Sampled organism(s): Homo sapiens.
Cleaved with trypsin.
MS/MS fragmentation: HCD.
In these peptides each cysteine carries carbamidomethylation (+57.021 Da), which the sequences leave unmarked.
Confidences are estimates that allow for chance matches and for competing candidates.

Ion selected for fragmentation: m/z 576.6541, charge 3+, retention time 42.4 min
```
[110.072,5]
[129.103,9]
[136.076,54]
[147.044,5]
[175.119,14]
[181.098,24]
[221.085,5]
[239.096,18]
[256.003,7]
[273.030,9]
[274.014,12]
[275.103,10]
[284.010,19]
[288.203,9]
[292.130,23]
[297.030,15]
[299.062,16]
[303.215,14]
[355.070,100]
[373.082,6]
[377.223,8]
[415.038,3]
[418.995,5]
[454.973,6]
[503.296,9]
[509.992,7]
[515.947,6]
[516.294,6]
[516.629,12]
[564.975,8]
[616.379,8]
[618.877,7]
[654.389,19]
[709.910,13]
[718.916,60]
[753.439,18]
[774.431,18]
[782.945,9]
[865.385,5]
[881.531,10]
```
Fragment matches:
mz,ion
110.072,immonium H
136.076,immonium Y
175.119,y1+
275.103,b2-NH3+
292.130,b2+
303.215,y2+
377.223,y6++
503.296,y4+
616.379,y5+
618.877,y10++
654.389,y11++
709.910,y12-H2O++
718.916,y12++
753.439,y6+
774.431,y13-NH3++
782.945,y13++
881.531,y7+
Peptide: YQEAELLKHLAEKR 99%
Monoisotopic mass: 1726.9366 Da; Precursor mass error: +2.2 ppm; Explained intensity: 49%; Backbone bonds with an ion: 10 of 13; Organism: Homo sapiens; Measured neutral mass: 1726.940 Da; Residues the ladder does not order: E5-L7, A11-E12